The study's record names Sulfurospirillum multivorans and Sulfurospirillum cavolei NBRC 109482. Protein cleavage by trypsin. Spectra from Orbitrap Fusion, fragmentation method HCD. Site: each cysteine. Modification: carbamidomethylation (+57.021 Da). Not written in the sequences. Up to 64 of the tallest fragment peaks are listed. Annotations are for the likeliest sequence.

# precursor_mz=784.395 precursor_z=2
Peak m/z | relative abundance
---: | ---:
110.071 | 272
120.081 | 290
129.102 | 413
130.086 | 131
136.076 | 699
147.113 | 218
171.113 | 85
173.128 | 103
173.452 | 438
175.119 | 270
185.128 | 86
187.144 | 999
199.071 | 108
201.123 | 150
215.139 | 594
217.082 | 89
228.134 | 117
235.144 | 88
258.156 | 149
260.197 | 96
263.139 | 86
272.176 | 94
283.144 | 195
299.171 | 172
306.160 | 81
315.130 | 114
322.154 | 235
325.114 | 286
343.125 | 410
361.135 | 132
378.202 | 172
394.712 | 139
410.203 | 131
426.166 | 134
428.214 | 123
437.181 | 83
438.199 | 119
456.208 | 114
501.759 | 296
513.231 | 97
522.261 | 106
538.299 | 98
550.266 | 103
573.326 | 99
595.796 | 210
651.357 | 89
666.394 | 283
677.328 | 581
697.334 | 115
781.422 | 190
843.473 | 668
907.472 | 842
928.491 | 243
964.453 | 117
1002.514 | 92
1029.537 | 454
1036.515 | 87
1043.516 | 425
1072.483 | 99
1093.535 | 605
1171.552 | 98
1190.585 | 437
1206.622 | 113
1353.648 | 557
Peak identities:
  120.081 immonium F
  136.076 immonium Y
  173.128 TV-CO internal
  175.119 y1
  187.144 a2
  201.123 TV internal
  215.139 b2
  378.202 b3
  426.166 YFD internal
  522.261 y8^2
  538.299 y4
  595.796 y9^2
  666.394 y5
  677.328 y10^2
  697.334 b11^2
  781.422 y6
  928.491 y7
  1043.516 y8
  1190.585 y9
  1353.648 y10
Peptide: TIYFDFDKYTVR
Posterior probability: 99%
Close rivals: none found
Modified residues: none
Molecular formula: C75H106N16O21
Calculated mass: 1566.7718 Da
From protein: Peptidoglycan-associated lipoprotein (pal, A0AA86ALS5)
Species: Sulfurospirillum multivorans
Neutral mass: 1566.775 Da
Stretches of unproven order: T1-I2, Y9-V11